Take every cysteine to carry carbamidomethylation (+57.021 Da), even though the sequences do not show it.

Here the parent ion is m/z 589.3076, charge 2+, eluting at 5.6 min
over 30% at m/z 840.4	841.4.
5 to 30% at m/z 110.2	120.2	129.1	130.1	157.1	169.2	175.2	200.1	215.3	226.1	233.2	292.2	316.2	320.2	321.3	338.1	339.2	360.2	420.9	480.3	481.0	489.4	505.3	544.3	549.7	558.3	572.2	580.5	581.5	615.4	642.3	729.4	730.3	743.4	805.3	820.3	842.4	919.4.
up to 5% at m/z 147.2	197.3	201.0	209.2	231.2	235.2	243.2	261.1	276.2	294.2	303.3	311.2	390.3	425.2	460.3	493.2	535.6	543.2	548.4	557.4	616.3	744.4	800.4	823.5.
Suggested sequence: EAHPQAQLQR 99%
PTMs: none
Calculated monoisotopic mass: 1176.6000 Da
Explained intensity: 51%
Backbone bonds with an ion: 7 of 9
Fragment annotation: 110.2 (Imm-H), 157.1 (y1-H2O), 175.2 (y1), 201.0 (b2), 303.3 (y2), 320.2 (b3-H2O), 338.1 (b3), 420.9 (y7++), 489.4 (y8++), 544.3 (y4), 580.5 (parent-H2O++), 615.4 (y5), 743.4 (y6), 823.5 (y7-NH3), 840.4 (y7), 841.4 (y7 isotope)

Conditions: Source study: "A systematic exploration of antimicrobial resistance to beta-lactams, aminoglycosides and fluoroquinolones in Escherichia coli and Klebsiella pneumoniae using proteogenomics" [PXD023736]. The analysed material came from Escherichia coli. Clinical Escherichia coli and Klebsiella pneumoniae isolates were profiled by whole genome sequencing, broth microdilution susceptibility testing and shotgun proteomics to see which antimicrobial resistance proteins can be detected by LC-MS/MS and explain resistance to beta-lactams, aminoglycosides and fluoroquinolones. Protein abundances, including porins, were compared between resistant and susceptible isolates. Conditions of this sample: material: cell pellet; medium: Mueller-Hinton II broth; time: overnight culture. The proteins had been digested by trypsin. Precursors were fragmented using HCD; instrument: Orbitrap Fusion Lumos. Fragments were measured at unit resolution, so match them within 0.5 m/z.